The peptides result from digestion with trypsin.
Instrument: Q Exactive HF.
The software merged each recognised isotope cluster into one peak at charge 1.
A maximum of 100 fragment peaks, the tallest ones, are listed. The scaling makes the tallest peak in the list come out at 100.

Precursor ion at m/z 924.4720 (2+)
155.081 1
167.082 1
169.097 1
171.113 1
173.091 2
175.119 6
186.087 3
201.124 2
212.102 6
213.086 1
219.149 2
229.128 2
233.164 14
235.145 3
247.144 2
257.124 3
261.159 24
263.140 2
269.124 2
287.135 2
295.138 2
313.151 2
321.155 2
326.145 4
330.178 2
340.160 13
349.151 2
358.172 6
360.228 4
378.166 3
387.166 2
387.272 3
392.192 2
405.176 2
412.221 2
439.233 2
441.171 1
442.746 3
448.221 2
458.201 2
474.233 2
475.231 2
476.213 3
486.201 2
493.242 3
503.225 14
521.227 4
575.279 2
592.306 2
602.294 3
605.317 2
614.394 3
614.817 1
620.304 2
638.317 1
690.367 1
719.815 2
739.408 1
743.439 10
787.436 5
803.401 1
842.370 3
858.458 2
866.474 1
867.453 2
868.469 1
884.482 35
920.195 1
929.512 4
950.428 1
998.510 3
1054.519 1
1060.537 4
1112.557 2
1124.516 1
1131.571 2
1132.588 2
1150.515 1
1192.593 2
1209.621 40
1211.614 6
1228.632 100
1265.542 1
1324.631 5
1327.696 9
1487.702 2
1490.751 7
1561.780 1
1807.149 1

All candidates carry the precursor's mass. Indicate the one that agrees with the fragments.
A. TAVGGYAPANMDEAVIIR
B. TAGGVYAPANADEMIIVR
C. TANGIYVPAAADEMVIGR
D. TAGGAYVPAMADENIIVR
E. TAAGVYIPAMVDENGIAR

TAGGAYVPAMADENIIVR, listed as D. Matches (b and y ions) = 7 for A, 10 for B, 7 for C, 18 for D and 2 for E.

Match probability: 99%
Ion assignments: 155.081 (b2-H2O) | 169.097 (internal PA) | 173.091 (b2) | 175.119 (y1) | 186.087 (internal AGG) | 212.102 (b3-H2O) | 235.145 (internal YV-CO) | 257.124 (internal AGGA) | 263.140 (internal YV) | 269.124 (b4-H2O) | 287.135 (b4) | 330.178 (a5) | 340.160 (b5-H2O) | 349.151 (internal GGAY) | 358.172 (b5) | 387.272 (y3) | 486.201 (internal PAMAD) | 503.225 (b6-H2O) | 521.227 (b6) | 592.306 (a7) | 602.294 (b7-H2O) | 614.394 (y5) | 614.817 (y11^2+) | 620.304 (b7) | 743.439 (y6) | 858.458 (y7) | 929.512 (y8) | 1060.537 (y9) | 1131.571 (y10) | 1211.614 (y11-NH3) | 1228.632 (y11) | 1327.696 (y12) | 1490.751 (y13) | 1561.780 (y14)